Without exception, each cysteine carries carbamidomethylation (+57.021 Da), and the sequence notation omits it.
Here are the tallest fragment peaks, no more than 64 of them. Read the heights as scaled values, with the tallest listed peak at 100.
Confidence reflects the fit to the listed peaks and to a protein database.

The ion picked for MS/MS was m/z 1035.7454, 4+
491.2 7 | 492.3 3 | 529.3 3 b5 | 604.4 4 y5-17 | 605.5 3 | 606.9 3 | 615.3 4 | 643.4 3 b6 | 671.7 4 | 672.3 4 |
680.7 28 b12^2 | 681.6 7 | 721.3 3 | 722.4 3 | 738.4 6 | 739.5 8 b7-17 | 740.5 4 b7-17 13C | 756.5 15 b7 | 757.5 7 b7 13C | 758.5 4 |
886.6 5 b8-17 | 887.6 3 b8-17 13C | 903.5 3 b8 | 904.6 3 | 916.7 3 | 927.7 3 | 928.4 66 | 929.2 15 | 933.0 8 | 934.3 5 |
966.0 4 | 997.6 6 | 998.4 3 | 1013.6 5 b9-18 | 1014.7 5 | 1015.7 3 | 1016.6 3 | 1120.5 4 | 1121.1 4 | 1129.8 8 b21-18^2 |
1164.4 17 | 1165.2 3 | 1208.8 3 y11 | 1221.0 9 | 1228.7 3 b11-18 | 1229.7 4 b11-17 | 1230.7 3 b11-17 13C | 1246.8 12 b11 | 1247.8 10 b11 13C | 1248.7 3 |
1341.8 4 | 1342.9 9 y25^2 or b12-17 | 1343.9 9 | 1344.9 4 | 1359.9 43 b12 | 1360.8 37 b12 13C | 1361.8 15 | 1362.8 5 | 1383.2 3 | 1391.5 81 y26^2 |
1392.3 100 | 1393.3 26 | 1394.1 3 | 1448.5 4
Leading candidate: TLVNTNIFQSQIPGGMLSNMESQLEAQGAGDRMDEVMK - 90%
Mods: none; Precursor error: +2.2 ppm; Cleavages seen: 7 of 37; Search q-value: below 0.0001; Order taken from the database: T1-T5, Q9-Q11, P13-Q27, G28-K38

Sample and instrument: The material is from Cutibacterium granulosum DSM 20700. The proteins underwent trypsin digestion. The instrument was Orbitrap Fusion Lumos, and the fragmentation method was CID. Low-resolution MS/MS; allow 0.5 m/z on fragment masses.